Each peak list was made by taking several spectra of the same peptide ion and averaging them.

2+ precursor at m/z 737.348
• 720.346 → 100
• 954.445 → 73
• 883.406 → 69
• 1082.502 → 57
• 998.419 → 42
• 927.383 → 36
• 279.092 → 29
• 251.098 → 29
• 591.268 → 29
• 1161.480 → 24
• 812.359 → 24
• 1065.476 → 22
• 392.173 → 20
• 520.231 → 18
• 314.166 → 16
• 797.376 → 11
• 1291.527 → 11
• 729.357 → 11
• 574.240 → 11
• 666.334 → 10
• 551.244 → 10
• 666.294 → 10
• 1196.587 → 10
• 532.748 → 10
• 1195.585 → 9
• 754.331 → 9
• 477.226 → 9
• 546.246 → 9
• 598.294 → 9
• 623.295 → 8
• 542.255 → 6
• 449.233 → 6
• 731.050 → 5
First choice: DYIQAYPFAEEK 0.99
PTMs: none; Calculated mass: 1472.6824 Da
Labelled peaks: 251.098: a2, 279.092: b2, 392.173: b3, 520.231: b4, 532.748: y9-H2O++, 574.240: b5-NH3, 591.268: b5, 598.294: y10++, 623.295: y5, 720.346: y6, 754.331: b6, 883.406: y7, 954.445: y8, 1065.476: y9-NH3, 1082.502: y9, 1195.585: y10, 1196.587: y10 M+1

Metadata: Organism(s): Zea mays. Note that fragmentation was by CID.